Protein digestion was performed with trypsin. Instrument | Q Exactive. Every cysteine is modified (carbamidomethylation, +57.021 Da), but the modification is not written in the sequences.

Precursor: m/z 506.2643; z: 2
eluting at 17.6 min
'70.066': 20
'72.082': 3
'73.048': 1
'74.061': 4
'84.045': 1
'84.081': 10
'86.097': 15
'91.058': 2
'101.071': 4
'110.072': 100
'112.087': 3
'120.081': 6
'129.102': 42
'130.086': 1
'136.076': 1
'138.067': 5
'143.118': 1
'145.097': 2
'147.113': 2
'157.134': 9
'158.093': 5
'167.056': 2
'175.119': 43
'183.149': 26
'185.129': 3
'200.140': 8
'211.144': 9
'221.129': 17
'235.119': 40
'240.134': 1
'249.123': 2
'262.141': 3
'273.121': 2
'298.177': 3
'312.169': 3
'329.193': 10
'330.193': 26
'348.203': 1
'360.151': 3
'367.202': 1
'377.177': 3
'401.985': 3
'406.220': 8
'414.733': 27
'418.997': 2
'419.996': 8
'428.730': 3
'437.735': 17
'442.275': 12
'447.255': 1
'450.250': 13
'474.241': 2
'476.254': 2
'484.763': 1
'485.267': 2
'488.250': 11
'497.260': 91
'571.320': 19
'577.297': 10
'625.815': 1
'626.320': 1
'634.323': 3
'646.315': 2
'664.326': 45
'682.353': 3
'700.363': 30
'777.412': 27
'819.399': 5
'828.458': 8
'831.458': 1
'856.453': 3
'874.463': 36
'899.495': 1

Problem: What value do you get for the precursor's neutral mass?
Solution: A neutral mass of 1010.514 Da follows from (m/z − 1.00728) × 2.

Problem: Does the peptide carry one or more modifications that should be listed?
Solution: Modifications to report: none.

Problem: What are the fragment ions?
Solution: 175.119 -> y1 | 377.177 -> y3 | 577.297 -> y5 | 664.326 -> y6 | 777.412 -> y7 | 874.463 -> y8 | 437.735 -> y8(2+) | 235.119 -> b2 | 348.203 -> b3 | 158.093 -> y1-NH3 | 273.121 -> y2-NH3 | 360.151 -> y3-NH3 | 646.315 -> y6-H2O | 856.453 -> y8-H2O | 428.730 -> y8-H2O(2+) | 330.193 -> b3-H2O | 819.399 -> b8-H2O | 497.260 -> prec-H2O(2+) | 183.149 -> int. PL-CO | 211.144 -> int. PL | 298.177 -> int. PLS | 70.066 -> Imm-P | 86.097 -> Imm-L/I | 110.072 -> Imm-H | 112.087 -> Imm-R-NH3

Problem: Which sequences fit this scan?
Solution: HPLSSLSDR (confident, 99%)
Likely co-fragmented peptide: LAKEELPGR/2 at m/z 506.79, with 185.129 -> b2 | 329.193 -> y3 | 442.275 -> y4 | 571.320 -> y5 | 700.363 -> y6 | 828.458 -> y7 | 899.495 -> y8